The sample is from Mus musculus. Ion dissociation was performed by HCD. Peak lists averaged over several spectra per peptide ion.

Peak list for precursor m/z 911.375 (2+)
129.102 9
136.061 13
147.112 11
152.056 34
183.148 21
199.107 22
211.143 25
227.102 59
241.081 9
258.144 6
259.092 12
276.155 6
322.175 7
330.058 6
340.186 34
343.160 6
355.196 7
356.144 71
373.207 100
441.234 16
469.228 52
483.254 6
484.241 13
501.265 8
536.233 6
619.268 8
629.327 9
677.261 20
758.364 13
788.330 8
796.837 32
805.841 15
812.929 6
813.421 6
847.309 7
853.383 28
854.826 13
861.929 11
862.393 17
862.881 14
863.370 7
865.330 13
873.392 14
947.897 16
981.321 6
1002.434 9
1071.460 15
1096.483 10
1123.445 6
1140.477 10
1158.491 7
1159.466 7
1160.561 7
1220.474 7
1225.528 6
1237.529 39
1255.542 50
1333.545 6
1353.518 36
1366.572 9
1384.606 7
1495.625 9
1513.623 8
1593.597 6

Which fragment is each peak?
y1 +K = 147.112, y2 +E = 276.155, y3 +P = 373.207, y4 +Q = 501.265, y5 +Q = 629.327, y6 +E = 758.364, y7 +D = 873.392, y8 +E = 1002.434, y11 +PSS(ph) = 1353.518, y11^2 = 677.261, y14^2 +PEE = 854.826, b2 +LP = 211.143, b3 +E = 340.186, b4 +E = 469.228, y1-H2O = 129.102, y2-H2O = 258.144, y3-H2O = 355.196, y4-H2O = 483.254, y4-NH3 = 484.241, y9-H3PO4 = 1071.460, y9-H3PO4^2 = 536.233, y10-H3PO4 = 1158.491, y11-H3PO4 = 1255.542, y13-H3PO4 = 1513.623, y13-H2O = 1593.597, y14-H3PO4^2 = 805.841, b3-H2O = 322.175, a2 = 183.148, a4 = 441.234, internal PE-CO = 199.107, internal PE = 227.102, internal EE-H2O = 241.081, internal EE = 259.092, internal PEE = 356.144

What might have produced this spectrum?
LPEEPSS(ph)EDEQQPEK
Assignment confidence: 0.90
Also possible: LPEEPS(ph)SEDEQQPEK - 0.05
The fragments leave the site open.

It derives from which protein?
Intersectin-1 (Itsn1, Q9Z0R4), residues 329 to 343.

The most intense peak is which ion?
m/z 373.207 corresponds to y3, i.e. the last 3 residues (PEK), charge 1+.